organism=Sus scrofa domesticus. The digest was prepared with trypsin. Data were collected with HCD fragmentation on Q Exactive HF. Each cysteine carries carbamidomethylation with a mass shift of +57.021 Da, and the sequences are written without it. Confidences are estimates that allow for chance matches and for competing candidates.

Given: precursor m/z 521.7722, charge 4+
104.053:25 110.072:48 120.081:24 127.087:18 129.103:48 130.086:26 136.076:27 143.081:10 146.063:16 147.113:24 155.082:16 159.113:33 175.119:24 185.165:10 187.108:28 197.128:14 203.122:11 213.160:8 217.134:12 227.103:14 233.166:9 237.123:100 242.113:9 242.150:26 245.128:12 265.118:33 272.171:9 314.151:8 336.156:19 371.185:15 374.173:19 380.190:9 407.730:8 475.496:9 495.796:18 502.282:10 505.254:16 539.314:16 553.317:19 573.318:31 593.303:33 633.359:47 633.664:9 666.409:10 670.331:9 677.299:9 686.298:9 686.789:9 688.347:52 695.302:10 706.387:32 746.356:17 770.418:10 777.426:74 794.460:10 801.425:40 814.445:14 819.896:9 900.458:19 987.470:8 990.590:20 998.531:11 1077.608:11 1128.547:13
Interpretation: VSPMRPSTMVVEHPEFLK
Conf.: good
Modified residues: none; Molecular formula: C93H150N24O26S2; Calculated mass: 2083.0595 Da; Precursor error: +0.1 ppm; Share of listed intensity explained: 31%; Backbone bonds with an ion: 8 of 17; Neutral mass: 2083.060 Da; Order not fixed by the main ion series: V1-S2, P3-R5, P6-M9, P14-L17
Peaks accounted for: {"104.05": "immonium M", "110.07": "immonium H", "120.08": "immonium F", "129.10": "y1-H2O", "130.09": "y1-NH3", "147.11": "y1", "159.11": "a2", "187.11": "b2", "374.17": "internal-PEF", "505.25": "y13³⁺", "593.30": "b11²⁺", "633.36": "y5", "670.33": "internal-PMRPST", "770.42": "y6", "987.47": "b9", "998.53": "y8"}
Probable co-eluting peptide: AAVIDAMVPR, 2+, precursor 521.79. Ions: b2 143.08, y1 175.12, b3 242.15, y2 272.17, y4 502.28, y5 573.32, y6 688.35, y7 801.43